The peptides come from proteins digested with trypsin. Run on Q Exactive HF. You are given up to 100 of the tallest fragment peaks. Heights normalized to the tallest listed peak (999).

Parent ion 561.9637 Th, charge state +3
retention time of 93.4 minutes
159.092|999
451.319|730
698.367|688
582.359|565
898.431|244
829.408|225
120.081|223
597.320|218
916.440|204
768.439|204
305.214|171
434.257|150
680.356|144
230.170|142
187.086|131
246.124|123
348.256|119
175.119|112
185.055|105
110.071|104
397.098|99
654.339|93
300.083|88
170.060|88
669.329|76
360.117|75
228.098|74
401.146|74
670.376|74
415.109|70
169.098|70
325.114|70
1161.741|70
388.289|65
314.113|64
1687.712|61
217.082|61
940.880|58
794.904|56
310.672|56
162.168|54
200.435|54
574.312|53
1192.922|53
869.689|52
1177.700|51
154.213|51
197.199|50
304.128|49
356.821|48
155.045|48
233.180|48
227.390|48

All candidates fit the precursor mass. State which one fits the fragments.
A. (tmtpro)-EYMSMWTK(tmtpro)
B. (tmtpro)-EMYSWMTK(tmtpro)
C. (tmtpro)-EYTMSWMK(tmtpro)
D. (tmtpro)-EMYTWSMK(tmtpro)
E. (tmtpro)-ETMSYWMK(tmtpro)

C, (tmtpro)-EYTMSWMK(tmtpro). Looking at matched b and y ions, we get 3 for A, 2 for B, 8 for C, 4 for D and 5 for E.

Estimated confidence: 0.99
Explained peaks: imm W = 159.092 | cleaved tag = 305.214 | b1 = 434.257 | y1 = 451.319 | y2 = 582.359 | b2 = 597.320 | a3 = 670.376 | b3-H2O = 680.356 | b3 = 698.367 | y3 = 768.439 | b4 = 829.408 | b5-H2O = 898.431 | b5 = 916.440